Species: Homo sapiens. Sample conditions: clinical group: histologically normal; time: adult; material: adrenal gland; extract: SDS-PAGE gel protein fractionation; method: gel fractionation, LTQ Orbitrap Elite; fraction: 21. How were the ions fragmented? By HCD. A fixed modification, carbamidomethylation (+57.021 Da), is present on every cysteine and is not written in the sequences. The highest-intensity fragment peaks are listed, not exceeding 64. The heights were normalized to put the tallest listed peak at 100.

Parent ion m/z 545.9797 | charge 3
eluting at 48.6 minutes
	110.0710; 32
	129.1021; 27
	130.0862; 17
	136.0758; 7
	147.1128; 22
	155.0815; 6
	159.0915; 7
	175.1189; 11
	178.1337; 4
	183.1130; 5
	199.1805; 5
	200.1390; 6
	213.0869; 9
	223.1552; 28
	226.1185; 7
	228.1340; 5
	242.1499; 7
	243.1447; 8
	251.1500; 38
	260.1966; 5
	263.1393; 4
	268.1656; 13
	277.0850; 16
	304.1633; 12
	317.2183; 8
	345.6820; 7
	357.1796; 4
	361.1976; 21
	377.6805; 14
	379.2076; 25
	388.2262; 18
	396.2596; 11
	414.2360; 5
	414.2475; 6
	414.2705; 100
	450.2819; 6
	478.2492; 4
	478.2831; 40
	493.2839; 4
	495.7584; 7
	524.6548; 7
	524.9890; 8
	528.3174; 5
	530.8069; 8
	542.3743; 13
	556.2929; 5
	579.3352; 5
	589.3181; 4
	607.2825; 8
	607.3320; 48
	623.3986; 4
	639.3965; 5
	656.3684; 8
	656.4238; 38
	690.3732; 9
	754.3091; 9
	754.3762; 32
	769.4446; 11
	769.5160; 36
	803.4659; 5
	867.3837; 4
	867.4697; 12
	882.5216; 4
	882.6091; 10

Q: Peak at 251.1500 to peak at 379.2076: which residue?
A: The separation is 128.0576, consistent with glutamine (Q) at residue mass 128.0586.

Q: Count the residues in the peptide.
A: Residues: 14.

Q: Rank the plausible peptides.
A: HLQVEM[Oxidation]ILNKPGLK
Match probability: 99%

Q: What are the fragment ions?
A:
- y1, 147.11
- y2, 260.20
- y3, 317.22
- y4, 414.27
- b2, 251.15
- b3, 379.21
- b5(2+), 304.16
- b6(2+), 377.68
- y1-H2O, 129.10
- y1-NH3, 130.09
- y4-H2O, 396.26
- b3-H2O, 361.20
- a2, 223.16
- internal PG, 155.08
- internal QV-CO, 200.14
- internal QV, 228.13
- internal LQ, 242.15
- internal NK, 243.14
- internal PGL, 268.17
- internal EM[Oxidation], 277.09
- internal QVE, 357.18
- immonium H, 110.07

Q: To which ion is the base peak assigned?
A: m/z 414.2705 corresponds to y4, i.e. the last 4 residues (PGLK), charge 1+.

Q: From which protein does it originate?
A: Aldo-keto reductase family 1 member B1 (AKR1B1, P15121), residues 164 to 177.

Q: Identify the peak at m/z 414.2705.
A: m/z 414.2705 is y4: the last 4 residues (PGLK), charge 1+.

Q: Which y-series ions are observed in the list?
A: y1, y2, y3 and y4.